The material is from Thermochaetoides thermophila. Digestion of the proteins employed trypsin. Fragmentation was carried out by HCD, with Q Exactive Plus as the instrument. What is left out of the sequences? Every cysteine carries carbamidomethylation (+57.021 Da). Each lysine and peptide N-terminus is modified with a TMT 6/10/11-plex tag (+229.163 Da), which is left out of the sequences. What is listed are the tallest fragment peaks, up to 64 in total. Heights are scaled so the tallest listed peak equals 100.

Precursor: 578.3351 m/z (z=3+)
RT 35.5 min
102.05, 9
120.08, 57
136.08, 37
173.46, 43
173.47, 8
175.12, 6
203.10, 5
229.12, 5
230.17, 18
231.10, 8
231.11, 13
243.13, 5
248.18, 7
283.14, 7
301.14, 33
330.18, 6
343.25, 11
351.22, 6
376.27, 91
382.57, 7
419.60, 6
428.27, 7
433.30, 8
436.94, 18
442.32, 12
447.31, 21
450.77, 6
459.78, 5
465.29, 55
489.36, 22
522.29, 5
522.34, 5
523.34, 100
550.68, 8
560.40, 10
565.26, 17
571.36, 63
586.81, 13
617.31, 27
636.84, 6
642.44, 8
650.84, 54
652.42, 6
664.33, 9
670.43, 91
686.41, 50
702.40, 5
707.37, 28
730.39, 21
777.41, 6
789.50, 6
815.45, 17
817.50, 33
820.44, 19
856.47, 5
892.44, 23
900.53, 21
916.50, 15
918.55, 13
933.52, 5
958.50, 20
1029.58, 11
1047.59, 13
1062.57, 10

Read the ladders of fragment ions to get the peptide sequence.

Precursor m/z = 578.3351, charge = 3+, neutral mass = 1731.983 Da.

y series, C-terminal end first, starting from the mass of water plus a proton (19.018):
y1 376.27: +357.25 = K(+229.16)
y2 523.34: +147.07 = F
y3 686.41: +163.07 = Y
y4 815.45: +129.04 = E
y5 916.50: +101.05 = T
What remains between the final y ion and the whole peptide (MH+)? 816.49 = an unread stretch

Reading the b ions from the N-terminus, with a proton (1.007) as the start:
b1 343.25: +342.24 = L/I with the terminal +229.16
b2 442.32: +99.07 = V
b3 571.36: +129.04 = E
b4 670.43: +99.07 = V
b5 817.50: +147.07 = F
b6 918.55: +101.05 = T
b7 1047.59: +129.04 = E
MH+ - H2O - last b ion: 667.39 = an unread stretch

Peptide match IVEVFTEYFK; calc. mass 1731.985 Da. The steps do not tell L from I, so the letters chosen there are not shown by the ladders.

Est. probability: 99%
Identified fragments: 102.05 = Imm-E; 120.08 = Imm-F; 136.08 = Imm-Y; 203.10 = TE-CO internal; 229.12 = VE internal; 230.17 = intact tag; 231.10 = TE internal; 343.25 = b1; 376.27 = y1; 442.32 = b2; 523.34 = y2; 571.36 = b3; 642.44 = a4; 652.42 = b4-H2O; 670.43 = b4; 686.41 = y3; 789.50 = a5; 815.45 = y4; 817.50 = b5; 900.53 = b6-H2O; 916.50 = y5; 918.55 = b6; 1029.58 = b7-H2O; 1047.59 = b7